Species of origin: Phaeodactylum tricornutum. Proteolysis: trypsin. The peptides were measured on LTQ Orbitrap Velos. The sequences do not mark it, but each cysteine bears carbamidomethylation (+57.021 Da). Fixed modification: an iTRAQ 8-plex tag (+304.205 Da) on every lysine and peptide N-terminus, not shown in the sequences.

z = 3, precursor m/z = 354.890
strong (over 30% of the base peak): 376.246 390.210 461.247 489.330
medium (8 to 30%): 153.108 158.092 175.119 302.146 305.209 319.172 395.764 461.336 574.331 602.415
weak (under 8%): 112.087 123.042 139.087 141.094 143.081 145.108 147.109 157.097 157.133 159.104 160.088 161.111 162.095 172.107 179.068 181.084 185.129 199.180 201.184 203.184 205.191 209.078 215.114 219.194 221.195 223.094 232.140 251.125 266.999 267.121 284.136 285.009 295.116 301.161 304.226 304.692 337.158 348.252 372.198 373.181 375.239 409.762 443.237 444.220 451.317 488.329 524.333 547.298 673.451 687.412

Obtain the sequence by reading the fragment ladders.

Since the precursor at m/z 354.890 has charge 3+, its neutral mass is 1061.648 Da.

y series, C-terminal residue first, counted from water plus a proton (19.018):
y1 175.119: +156.101 = R
y2 232.140: +57.021 = G
y3 319.172: +87.032 = S
y4 390.210: +71.038 = A
y5 461.247: +71.037 = A
y6 574.331: +113.084 = L/I
y7 687.412: +113.081 = L/I
Last y ion to whole peptide (MH+): 375.24 = A with the terminal +304.21

b series, N-terminal end first, starting from the mass of a proton (1.007):
b1 376.246: +375.239 = A with the terminal +304.21
b2 489.330: +113.084 = L/I
b3 602.415: +113.085 = L/I
b4 673.451: +71.036 = A

The peptide in the match is ALLAASGR, at 1061.650 Da by calculation. The steps do not tell L from I, so the letters chosen there are not shown by the ladders.

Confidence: near certain
Fragment matches:
112.087,Imm-R-NH3
143.081,int. AA
157.133,int. LA-CO
158.092,y1-NH3
160.088,y3 2+
175.119,y1
185.129,int. LA
215.114,y2-NH3
232.140,y2
301.161,y3-H2O
302.146,y3-NH3
305.209,intact tag
319.172,y3
348.252,a1
372.198,y4-H2O
373.181,y4-NH3
376.246,b1
390.210,y4
443.237,y5-H2O
444.220,y5-NH3
461.247,y5
461.336,a2
489.330,b2
574.331,y6
602.415,b3
673.451,b4
687.412,y7